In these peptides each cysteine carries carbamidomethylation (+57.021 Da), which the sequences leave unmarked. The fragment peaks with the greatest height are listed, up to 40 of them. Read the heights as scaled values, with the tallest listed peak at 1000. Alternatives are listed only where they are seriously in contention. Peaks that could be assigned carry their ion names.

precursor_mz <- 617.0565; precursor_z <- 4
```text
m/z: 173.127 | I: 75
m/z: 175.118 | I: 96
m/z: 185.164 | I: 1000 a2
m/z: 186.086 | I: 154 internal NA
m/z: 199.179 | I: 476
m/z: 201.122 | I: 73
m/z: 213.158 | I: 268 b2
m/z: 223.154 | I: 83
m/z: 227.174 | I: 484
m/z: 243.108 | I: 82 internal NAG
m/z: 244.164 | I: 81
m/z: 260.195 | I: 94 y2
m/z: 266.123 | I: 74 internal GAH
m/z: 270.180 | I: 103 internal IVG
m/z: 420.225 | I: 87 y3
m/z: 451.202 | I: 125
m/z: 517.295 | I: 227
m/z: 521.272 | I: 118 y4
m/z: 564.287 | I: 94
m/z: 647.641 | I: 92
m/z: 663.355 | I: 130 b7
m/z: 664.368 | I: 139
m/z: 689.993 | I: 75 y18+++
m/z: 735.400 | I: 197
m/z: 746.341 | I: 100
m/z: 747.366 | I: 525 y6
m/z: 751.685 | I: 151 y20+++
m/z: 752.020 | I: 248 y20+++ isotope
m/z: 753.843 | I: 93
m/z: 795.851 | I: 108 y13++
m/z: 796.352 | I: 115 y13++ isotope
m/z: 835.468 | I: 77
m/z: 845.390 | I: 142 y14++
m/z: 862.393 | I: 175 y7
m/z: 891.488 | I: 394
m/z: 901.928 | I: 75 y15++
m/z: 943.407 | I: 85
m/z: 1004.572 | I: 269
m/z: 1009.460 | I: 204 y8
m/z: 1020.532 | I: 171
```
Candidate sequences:
1. LVNAGAHIVGINCHFDPETCLK (confidence 99%)
Modified residues: only the fixed ones; Calculated mass: 2464.1991 Da; Mass error: -0.9 ppm; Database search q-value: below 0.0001; Stretches of unproven order: L1-V2, N3-A4, G5-H7, G10-H14, P17-E18, L21-K22
Probably co-isolated: ILIGVAFPTATK (2+, m/z 615.88): b2 227.174, y5 517.295, y7 735.400, y9 891.488, y10 1004.572

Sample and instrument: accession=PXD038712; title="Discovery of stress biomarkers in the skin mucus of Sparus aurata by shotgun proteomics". The biological material was derived from Sparus aurata. Sample details: material: skin mucus; treatment: repeated net-handling. Proteolysis was carried out with trypsin. MS/MS acquired on Q Exactive.